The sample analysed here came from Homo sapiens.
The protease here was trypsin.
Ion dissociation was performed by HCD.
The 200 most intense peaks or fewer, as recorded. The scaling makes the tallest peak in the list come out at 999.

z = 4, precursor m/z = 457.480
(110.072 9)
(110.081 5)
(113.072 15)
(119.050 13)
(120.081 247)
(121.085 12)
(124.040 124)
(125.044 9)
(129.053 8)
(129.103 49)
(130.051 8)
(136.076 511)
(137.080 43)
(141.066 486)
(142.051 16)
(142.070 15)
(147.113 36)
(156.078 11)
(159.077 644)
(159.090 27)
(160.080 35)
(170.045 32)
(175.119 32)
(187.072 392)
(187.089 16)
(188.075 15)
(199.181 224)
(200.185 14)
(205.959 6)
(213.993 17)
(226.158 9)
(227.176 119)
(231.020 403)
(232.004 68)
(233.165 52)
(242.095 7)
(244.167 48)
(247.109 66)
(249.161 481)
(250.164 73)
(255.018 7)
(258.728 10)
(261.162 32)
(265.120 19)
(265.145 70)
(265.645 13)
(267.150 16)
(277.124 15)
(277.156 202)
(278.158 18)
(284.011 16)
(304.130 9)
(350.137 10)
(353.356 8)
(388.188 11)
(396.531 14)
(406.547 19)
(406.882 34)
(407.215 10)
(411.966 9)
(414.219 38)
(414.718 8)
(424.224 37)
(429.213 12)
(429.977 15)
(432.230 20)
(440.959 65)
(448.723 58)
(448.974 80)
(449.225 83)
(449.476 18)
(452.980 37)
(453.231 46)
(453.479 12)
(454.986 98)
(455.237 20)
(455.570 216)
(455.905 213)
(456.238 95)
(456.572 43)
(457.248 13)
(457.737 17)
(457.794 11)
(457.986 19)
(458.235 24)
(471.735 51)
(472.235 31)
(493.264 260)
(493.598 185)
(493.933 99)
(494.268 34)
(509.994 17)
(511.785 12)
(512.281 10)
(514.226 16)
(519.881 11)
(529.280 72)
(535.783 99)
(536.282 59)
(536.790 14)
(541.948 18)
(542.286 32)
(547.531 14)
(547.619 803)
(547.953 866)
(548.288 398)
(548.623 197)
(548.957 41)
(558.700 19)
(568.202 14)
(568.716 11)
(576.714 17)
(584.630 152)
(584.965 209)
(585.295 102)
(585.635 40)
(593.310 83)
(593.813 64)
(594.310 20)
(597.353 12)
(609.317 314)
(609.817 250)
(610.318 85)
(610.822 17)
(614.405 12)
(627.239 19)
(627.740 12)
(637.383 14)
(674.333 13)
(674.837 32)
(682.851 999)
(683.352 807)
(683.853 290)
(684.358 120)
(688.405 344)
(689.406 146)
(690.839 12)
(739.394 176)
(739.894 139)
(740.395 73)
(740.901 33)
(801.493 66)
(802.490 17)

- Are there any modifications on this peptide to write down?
  No, none.

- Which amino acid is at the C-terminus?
  Arginine [R].

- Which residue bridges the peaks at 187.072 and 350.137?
  Peak-to-peak difference 163.065; matches tyrosine (Y), residue mass 163.063.

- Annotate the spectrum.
  120.081	Imm-F
121.085	Imm-F isotope
136.076	Imm-Y
137.080	Imm-Y isotope
159.077	a2
159.090	Imm-W
160.080	a2 isotope
175.119	y1
187.072	b2
188.075	b2 isotope
233.165	internal LF-CO
249.161	internal YL-CO
250.164	internal YL-CO isotope
261.162	internal LF
277.156	internal YL
278.158	internal YL isotope
350.137	b3
406.547	y8(3+)
414.219	y5(2+)
414.718	y5(2+) isotope
424.224	internal YLF
452.980	precursor-H2O(4+)
453.231	precursor-NH3(4+)
453.479	precursor-NH3(4+) isotope
455.570	y9(3+)
455.905	y9(3+) isotope
456.238	y9(3+) 2nd isotope
456.572	y9(3+) 3rd isotope
471.735	y6(2+)
472.235	y6(2+) isotope
493.264	y10(3+)
493.598	y10(3+) isotope
493.933	y10(3+) 2nd isotope
494.268	y10(3+) 3rd isotope
535.783	y7(2+)
536.282	y7(2+) isotope
547.619	y11(3+)
547.953	y11(3+) isotope
548.288	y11(3+) 2nd isotope
548.623	y11(3+) 3rd isotope
609.317	y8(2+)
609.817	y8(2+) isotope
610.318	y8(2+) 2nd isotope
610.822	y8(2+) 3rd isotope
674.333	y9-NH3(2+)
682.851	y9(2+)
683.352	y9(2+) isotope
683.853	y9(2+) 2nd isotope
684.358	y9(2+) 3rd isotope
739.394	y10(2+)
739.894	y10(2+) isotope
740.395	y10(2+) 2nd isotope
740.901	y10(2+) 3rd isotope

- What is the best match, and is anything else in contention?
  GEYLFFKDRYFWR
Estimated confidence: 0.90

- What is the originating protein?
  Stromelysin-2 (MMP10, P09238), residues 303 to 315.

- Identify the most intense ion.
  At m/z 682.851: y9(2+), corresponding to the last 9 residues (FFKDRYFWR), charge 2+.